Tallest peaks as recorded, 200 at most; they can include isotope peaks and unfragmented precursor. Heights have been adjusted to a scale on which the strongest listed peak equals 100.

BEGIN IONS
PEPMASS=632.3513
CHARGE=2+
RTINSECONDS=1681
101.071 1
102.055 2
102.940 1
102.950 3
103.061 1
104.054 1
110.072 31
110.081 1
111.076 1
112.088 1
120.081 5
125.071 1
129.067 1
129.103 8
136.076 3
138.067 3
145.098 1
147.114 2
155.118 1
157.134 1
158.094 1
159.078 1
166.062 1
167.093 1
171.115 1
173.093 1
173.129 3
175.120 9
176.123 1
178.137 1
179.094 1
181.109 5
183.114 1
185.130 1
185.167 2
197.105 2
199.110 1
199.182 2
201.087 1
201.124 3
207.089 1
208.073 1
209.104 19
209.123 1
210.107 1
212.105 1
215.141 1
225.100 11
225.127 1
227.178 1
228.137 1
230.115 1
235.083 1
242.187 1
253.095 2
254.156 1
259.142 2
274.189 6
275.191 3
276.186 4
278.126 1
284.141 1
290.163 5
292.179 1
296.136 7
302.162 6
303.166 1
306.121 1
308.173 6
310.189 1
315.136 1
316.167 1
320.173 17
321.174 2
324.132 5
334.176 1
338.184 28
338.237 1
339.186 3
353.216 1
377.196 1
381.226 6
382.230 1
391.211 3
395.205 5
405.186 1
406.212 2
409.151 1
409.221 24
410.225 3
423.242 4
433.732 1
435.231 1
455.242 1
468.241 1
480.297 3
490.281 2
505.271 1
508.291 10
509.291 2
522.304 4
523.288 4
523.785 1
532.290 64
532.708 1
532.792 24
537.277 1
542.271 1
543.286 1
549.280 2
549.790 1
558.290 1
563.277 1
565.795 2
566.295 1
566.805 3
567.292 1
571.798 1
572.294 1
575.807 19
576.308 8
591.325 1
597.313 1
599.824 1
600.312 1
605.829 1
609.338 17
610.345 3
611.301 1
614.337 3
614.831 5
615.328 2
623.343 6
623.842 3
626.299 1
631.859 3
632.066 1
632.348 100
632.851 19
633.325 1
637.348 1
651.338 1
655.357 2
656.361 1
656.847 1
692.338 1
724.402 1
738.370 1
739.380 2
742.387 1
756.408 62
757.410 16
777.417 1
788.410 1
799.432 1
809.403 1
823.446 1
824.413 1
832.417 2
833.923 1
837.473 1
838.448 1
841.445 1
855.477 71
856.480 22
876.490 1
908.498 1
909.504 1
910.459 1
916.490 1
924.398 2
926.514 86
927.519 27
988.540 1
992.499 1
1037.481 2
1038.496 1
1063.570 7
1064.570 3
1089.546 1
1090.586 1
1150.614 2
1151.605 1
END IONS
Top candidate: LSHAVFSVFTR - 0.99
Modifications: none | Elemental formula: C59H90N16O15 | Precursor error: +8.6 ppm | Share of listed intensity explained: 85% | Taxon: Nitratidesulfovibrio vulgaris | Order taken from the database: F9-T10
Fragment ions: parent++ (632.348), y8 (926.514), y7 (855.477), y9++ (532.290), y6 (756.408), immonium H (110.072), b3 (338.184), y8 iso1 (927.519), y9++ iso1 (532.792), b4 (409.221), y7 iso1 (856.480), int HA (209.104), y10++ (575.807), parent++ iso1 (632.851), y5 (609.338), b3-H2O (320.173), y6 iso1 (757.410), int SH (225.100), b5 (508.291), y1 (175.120), y10++ iso1 (576.308), int SHA (296.136), y9 (1063.570), a4 (381.226), parent-H2O++ (623.343), int HAV (308.173), immonium F (120.081), int SHAV (395.205), int HA-CO (181.109), y9-H2O++ (523.288), y4 (522.304), y3 (423.242), parent-H2O++ iso1 (623.842), b4-H2O (391.211), a5 (480.297), y5 iso1 (610.345), a2 (173.129), b4 iso1 (410.225), b2 (201.124), y9 iso1 (1064.570), y10-H2O++ (566.805), b3 iso1 (339.186), y3-NH3 (406.212), b6 (655.357), y10 (1150.614), b5 iso1 (509.291), b5-H2O (490.281), int SH-CO (197.105), y2-NH3 (259.142), b3-H2O iso1 (321.174), y6-NH3 (739.380), y9-H2O++ iso1 (523.785), b8-H2O (823.446), y7-NH3 (838.448), y1-NH3 (158.094), a3 (310.189), y8-H2O (908.498), b6-H2O (637.348), y7-H2O (837.473), int HAVF (455.242), b7 (742.387), b6 iso1 (656.361), y8-H2O iso1 (909.504), int SHA-H2O (278.126), int AV (171.115), int HA iso1 (210.107), int SH-H2O (207.089), y1 iso1 (176.123), int VFS (334.176), b2-H2O (183.114), y5-H2O (591.325), int VFS-H2O (316.167), a4 iso1 (382.230), immonium R-NH3 (112.088), immonium H iso1 (111.076)

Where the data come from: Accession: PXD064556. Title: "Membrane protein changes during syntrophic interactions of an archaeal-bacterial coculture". Species in the dataset: Nitratidesulfovibrio vulgaris str. Hildenborough and Methanococcus maripaludis S2. Sample conditions: material: whole cells; medium: CCMA medium, anaerobic, 37 °C; time: stationary phase. The digesting enzyme was trypsin. MS2 spectra: HCD, acquired on Orbitrap Exploris 480.